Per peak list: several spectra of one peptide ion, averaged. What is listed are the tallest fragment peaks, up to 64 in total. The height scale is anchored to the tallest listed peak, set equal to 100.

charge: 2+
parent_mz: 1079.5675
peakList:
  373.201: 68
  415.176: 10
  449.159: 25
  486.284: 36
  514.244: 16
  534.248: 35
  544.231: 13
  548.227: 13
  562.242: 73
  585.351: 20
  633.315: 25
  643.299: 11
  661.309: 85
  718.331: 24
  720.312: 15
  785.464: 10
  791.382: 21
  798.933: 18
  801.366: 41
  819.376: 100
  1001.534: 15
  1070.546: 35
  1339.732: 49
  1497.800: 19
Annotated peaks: 819.376 b8; 661.309 b6; 562.242 b5; 373.201 y3; 1339.732 y12; 801.366 b8-18; 486.284 y4; 534.248 a5; 1070.546 precursor-18^2; 449.159 b4; 633.315 a6; 718.331 b7; 791.382 a8; 585.351 y5; 1497.800 y14; 798.933 y15^2; 1001.534 y9; 544.231 b5-18; 643.299 b6-18; 785.464 y7; 415.176 DEGI internal
Best match: FDEGIVGTPQLTDSIVLPEK
Confidence in the match: 0.99
Modifications: none; Elemental formula: C97H156N22O33; Explained intensity: 94%; Cleavages seen: 10 of 19; Order not shown by the fragments: F1-G4, P9-L11, T12-D13, S14-I15, P18-K20

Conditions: Sample origin: Zea mays. Fragmentation used: CID.